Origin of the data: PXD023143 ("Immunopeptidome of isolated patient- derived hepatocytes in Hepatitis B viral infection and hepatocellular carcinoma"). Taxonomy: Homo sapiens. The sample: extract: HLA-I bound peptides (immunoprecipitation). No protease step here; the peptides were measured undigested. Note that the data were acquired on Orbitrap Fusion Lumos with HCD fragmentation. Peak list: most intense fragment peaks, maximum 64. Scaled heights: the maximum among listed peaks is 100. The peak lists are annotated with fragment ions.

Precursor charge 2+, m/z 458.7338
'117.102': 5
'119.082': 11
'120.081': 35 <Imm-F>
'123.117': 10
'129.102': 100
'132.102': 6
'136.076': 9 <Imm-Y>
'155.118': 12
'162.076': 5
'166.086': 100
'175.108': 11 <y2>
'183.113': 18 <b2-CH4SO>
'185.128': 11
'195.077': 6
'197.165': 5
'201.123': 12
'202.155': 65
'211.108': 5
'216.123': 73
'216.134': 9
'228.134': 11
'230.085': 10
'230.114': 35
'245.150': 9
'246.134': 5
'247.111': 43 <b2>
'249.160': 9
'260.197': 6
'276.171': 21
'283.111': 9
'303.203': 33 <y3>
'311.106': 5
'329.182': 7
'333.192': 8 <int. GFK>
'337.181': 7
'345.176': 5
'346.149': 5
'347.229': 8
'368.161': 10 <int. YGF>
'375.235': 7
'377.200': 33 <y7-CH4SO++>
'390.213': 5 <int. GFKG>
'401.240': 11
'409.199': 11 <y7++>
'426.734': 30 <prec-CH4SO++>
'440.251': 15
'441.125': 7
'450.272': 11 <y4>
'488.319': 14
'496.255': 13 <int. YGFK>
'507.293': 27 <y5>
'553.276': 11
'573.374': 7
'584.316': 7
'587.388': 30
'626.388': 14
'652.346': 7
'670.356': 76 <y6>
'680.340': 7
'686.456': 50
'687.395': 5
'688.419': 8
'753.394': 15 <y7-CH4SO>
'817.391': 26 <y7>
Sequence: VM(ox)YGFKGV, probability 0.99
Modified residues: oxidation on M2; Formula: C43H65N9O11S; Theoretical neutral mass: 915.4524 Da; Error: +0.7 ppm; Share of listed intensity explained: 34%; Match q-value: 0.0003; From protein: ADP-ribosylhydrolase ARH1 (ADPRH, P54922); Protein positions: 316-323; Taxon: Homo sapiens
Probable co-eluting peptide: TQVVISRI (2+), giving 132.102 -> y1 | 230.114 -> b2 | 329.182 -> b3 | 375.235 -> y3 | 488.319 -> y4 | 587.388 -> y5 | 686.456 -> y6